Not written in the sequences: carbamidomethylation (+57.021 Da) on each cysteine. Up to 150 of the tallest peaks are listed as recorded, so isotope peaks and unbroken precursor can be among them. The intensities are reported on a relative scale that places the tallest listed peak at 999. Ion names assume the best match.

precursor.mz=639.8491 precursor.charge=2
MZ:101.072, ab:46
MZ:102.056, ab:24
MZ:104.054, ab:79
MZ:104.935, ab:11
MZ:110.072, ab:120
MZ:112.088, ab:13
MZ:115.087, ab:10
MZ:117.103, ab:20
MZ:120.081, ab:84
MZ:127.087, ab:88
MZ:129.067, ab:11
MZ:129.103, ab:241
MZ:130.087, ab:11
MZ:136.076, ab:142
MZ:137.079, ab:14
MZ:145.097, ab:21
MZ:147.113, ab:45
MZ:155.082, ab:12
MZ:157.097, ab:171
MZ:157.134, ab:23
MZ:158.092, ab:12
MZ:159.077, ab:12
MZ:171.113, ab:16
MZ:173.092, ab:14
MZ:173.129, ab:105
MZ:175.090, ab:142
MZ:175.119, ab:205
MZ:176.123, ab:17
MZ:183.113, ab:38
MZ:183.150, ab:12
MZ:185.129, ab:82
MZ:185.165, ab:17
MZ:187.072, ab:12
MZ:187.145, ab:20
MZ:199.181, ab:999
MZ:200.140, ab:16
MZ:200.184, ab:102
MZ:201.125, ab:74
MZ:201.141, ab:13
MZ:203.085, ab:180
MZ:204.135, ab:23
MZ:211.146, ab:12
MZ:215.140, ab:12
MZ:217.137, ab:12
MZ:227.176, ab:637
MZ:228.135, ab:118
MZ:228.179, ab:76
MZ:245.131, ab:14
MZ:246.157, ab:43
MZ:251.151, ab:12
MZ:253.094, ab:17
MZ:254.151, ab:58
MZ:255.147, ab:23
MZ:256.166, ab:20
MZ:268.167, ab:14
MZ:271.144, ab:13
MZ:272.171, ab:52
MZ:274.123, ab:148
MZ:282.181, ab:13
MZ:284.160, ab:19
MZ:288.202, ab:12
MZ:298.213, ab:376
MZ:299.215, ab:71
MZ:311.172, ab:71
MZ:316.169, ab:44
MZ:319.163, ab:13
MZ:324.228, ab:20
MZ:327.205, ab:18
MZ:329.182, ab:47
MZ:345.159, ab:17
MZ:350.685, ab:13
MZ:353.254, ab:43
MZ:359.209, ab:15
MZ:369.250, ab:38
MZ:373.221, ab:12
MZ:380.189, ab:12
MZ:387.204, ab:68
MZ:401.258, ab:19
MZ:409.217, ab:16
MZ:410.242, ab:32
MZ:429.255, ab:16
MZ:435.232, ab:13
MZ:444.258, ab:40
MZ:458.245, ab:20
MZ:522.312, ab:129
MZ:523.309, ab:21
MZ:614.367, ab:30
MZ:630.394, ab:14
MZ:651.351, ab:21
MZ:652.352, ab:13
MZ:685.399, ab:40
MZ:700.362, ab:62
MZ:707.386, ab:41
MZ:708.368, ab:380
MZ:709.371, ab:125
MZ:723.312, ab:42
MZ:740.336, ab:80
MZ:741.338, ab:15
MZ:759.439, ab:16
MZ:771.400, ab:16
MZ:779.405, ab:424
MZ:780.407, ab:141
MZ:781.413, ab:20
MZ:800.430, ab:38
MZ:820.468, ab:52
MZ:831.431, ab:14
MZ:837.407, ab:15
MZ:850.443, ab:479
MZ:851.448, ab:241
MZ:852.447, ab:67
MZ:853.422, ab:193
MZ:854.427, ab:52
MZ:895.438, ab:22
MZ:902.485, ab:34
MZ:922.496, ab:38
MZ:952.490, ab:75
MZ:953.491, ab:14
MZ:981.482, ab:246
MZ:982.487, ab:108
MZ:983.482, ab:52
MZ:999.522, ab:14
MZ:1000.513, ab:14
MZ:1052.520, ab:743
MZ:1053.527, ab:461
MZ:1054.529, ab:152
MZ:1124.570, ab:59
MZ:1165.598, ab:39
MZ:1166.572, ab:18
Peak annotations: 199.18 = a2, 1052.52 = y10, 227.18 = b2, 850.44 = y8, 1053.53 = y10 M+1, 779.41 = y7, 708.37 = y6, 298.21 = b3, 981.48 = y9, 851.45 = y8 M+1, 175.12 = y1, 203.09 = int(AM), 1054.53 = y10 M+2, 274.12 = int(AMA), 136.08 = imm Y, 175.09 = int(AM-CO), 780.41 = y7 M+1, 709.37 = y6 M+1, 982.49 = y9 M+1, 200.18 = a2 M+1, 185.13 = int(IA), 104.05 = imm M, 228.18 = b2 M+1, 299.22 = b3 M+1, 387.20 = int(IAMA), 852.45 = y8 M+2, 983.48 = y9 M+2, 101.07 = int(AG-CO), 316.17 = int(IAM), 246.16 = y2, 1165.60 = y11, 102.06 = imm E, 157.13 = int(IA-CO), 651.35 = y5, 781.41 = y7 M+2, 401.26 = a4, 345.16 = int(AMAA), 176.12 = y1 M+1, 429.26 = b4, 137.08 = imm Y M+1, 112.09 = imm R-NH3, 652.35 = y5 M+1, 159.08 = int(GE-CO), 158.09 = y1-NH3, 187.07 = int(GE), 129.07 = int(AG)
Putative peptide: LIAMAAGEYLAR
Confidence: 99%
Modified residues: none
Molecular formula: C57H95N15O16S
Calculated monoisotopic mass: 1277.6802 Da
Mass error: +2.7 ppm
Matched intensity: 70%
Bonds covered: 9 of 11
Order not fixed by the main ion series: E8-L10

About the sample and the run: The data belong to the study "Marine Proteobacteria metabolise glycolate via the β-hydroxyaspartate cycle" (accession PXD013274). The sample is from Paracoccus denitrificans PD1222. Conditions of this sample: strain: PD1222; material: cells; time: mid-exponential phase; extract: SDS lysate, tryptic peptides (SP3). The protein sample was treated with trypsin for digestion. Acquisition was done on Q Exactive.